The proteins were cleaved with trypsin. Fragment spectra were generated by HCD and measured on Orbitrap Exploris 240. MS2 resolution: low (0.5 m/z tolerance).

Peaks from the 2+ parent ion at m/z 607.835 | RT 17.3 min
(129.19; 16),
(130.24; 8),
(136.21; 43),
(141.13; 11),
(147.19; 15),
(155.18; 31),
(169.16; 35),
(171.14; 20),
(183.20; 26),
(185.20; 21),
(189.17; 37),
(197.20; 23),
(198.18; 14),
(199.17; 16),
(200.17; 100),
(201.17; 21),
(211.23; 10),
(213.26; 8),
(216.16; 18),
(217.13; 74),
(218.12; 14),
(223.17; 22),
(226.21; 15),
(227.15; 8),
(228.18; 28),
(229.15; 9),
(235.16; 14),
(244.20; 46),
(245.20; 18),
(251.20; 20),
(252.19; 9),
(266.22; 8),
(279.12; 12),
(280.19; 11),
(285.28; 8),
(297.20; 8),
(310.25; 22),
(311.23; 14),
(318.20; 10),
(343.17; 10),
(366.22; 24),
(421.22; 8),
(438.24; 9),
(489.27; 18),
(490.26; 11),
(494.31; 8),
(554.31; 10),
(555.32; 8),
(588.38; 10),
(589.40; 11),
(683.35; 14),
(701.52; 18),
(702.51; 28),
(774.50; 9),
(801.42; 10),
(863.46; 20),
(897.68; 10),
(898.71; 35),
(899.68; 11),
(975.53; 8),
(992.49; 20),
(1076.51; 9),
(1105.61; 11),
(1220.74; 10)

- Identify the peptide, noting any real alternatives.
  1. SETPVLVSGTPK (99%)

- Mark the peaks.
  b2 217.13 | y2 244.20 | a2 189.17 | y5 489.27 | y7 701.52 | b2-H2O 199.17 | y1-H2O 129.19 | y2-H2O 226.21 | y1 147.19 | y7-H2O 683.35 | y9 897.68 | y6 588.38 | b3 318.20

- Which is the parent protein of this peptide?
  Uncharacterized protein LOC725061 (LOC725061, A0A7M7LKI9), residues 679 to 690.